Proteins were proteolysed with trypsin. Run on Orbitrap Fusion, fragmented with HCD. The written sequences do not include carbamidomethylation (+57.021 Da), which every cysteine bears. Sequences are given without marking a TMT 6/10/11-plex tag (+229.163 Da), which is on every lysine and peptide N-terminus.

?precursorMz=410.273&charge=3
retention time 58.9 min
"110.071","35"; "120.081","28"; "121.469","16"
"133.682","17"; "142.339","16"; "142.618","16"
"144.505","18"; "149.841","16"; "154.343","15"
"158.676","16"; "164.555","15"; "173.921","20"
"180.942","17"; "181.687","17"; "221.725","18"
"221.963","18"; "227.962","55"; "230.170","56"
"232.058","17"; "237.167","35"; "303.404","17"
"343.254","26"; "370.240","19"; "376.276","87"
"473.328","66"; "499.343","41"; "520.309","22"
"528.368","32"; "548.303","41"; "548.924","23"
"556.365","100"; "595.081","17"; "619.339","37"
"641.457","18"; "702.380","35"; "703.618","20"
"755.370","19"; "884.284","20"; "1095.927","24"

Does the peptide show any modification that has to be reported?
No, there is none to report.

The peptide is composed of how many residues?
Peptide length = 8 residues.

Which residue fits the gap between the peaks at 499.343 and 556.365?
Gap of 57.022 observed, consistent with residue mass 57.021 for glycine (G).

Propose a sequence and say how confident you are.
LVGGISPK (high)

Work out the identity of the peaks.
230.170 whole tag, 237.167 y2^2, 343.254 b1, 376.276 y1, 473.328 y2, 499.343 b3, 528.368 a4, 556.365 b4

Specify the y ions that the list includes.
y1 and y2.

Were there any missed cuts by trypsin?
No missed sites.

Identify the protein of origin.
Succinate--CoA ligase [ADP/GDP-forming] subunit alpha, mitochondrial (Scsalpha1, Q94522), residues 64 to 71.

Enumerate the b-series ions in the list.
b1, b3 and b4.